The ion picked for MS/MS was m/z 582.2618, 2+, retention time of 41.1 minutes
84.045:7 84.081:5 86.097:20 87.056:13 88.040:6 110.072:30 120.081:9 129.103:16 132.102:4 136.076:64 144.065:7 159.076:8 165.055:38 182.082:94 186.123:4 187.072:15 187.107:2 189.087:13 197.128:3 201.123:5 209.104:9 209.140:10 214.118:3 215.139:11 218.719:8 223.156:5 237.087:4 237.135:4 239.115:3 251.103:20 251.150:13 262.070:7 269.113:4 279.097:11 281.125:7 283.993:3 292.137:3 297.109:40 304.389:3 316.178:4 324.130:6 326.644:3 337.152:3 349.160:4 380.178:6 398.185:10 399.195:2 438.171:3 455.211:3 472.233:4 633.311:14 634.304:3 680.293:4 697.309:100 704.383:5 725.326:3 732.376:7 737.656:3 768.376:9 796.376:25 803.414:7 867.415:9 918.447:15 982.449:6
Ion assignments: 84.045 is imm. Q-NH3 | 86.097 is imm. L/I | 87.056 is imm. N | 88.040 is imm. D | 110.072 is imm. H | 136.076 is imm. Y | 159.076 is int(AD-CO) | 182.082 is y1 | 186.123 is int(NV-CO) | 187.072 is int(AD) | 214.118 is int(NV) | 223.156 is a2 | 251.150 is b2 | 279.097 is y2-H2O | 292.137 is b5^2 | 297.109 is y2 | 349.160 is b6^2 | 380.178 is b3-H2O | 398.185 is b3 | 455.211 is b4 | 633.311 is b6-CH4SO | 680.293 is b6-NH3 | 697.309 is b6 | 732.376 is b7-CH4SO | 796.376 is b7 | 803.414 is b8-CH4SO | 867.415 is b8 | 918.447 is b9-CH4SO | 982.449 is b9
Peptide: HIM(ox)GQNVADY - 99%
Chemical formula: C49H74N14O17S
Monoisotopic mass: 1162.5077 Da
Precursor mass error: +1.1 ppm
Bonds covered: 8 of 9
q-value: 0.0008
Protein's organism: Homo sapiens
Observed mass: 1162.509 Da
Residues the ladder does not order: H1-I2

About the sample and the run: The sample derives from Homo sapiens. The sample: extract: MHC class I immunoprecipitated peptides. Peptides analyzed as is, no protease digest. Source instrument: orbitrap.